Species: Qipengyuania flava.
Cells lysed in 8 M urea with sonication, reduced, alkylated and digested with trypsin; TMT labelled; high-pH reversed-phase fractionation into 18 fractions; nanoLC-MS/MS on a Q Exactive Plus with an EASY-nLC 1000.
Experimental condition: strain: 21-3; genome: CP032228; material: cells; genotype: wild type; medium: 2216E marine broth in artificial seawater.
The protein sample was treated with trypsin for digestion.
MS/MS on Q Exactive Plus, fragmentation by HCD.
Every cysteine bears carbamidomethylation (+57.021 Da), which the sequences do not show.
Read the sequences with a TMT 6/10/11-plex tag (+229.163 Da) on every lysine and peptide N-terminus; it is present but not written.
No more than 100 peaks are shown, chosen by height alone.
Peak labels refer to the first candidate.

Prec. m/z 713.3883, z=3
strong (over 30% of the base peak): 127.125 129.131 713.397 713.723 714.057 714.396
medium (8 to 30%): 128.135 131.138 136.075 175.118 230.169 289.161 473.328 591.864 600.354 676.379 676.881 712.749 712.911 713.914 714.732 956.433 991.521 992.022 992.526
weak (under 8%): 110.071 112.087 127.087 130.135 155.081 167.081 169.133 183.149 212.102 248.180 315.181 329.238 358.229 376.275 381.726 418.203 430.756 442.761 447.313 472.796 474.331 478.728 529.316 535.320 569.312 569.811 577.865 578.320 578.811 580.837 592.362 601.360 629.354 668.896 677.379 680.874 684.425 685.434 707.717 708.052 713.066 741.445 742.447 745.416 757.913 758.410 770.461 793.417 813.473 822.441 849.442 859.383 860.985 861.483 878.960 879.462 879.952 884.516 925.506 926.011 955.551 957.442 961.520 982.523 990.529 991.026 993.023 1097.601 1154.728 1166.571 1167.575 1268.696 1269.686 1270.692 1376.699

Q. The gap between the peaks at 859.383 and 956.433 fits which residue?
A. The gap comes to 97.050. The residue that fits is proline (P), residue mass 97.053.

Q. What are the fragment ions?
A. 175.12 -> y1 +R, 289.16 -> y2 +N, 418.20 -> y3 +E, 859.38 -> y8, 956.43 -> y9 +P, 478.73 -> y9 2+, 1166.57 -> y11 +PL, 1376.70 -> y13 +PI, 358.23 -> b1 +Q, 381.73 -> b4 2+ +FTR, 535.32 -> b7 2+ +PIP, 591.86 -> b8 2+ +L, 668.90 -> b10 2+ +PG, 860.99 -> b14 2+, 925.51 -> b15 2+ +E, 982.52 -> b16 2+ +N, 757.91 -> y14-H2O 2+, 758.41 -> y14-NH3 2+, 745.42 -> b4-NH3, 955.55 -> b6-NH3, 707.72 -> precursor-NH3 3+, 112.09 -> imm(R-NH3), 230.17 -> tag ion, 127.13 -> tag reporter, 128.14 -> tag reporter, 129.13 -> tag reporter, 130.14 -> tag reporter, 131.14 -> tag reporter, 592.36 -> b8 2+ 13C, 708.05 -> precursor-NH3 3+ 13C, 861.48 -> b14 2+ 13C, 926.01 -> b15 2+ 13C, 957.44 -> y9 13C, 1167.58 -> y11 13C

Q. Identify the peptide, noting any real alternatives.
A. QFTRPIPLPGPTGEENR
ID confidence: 99%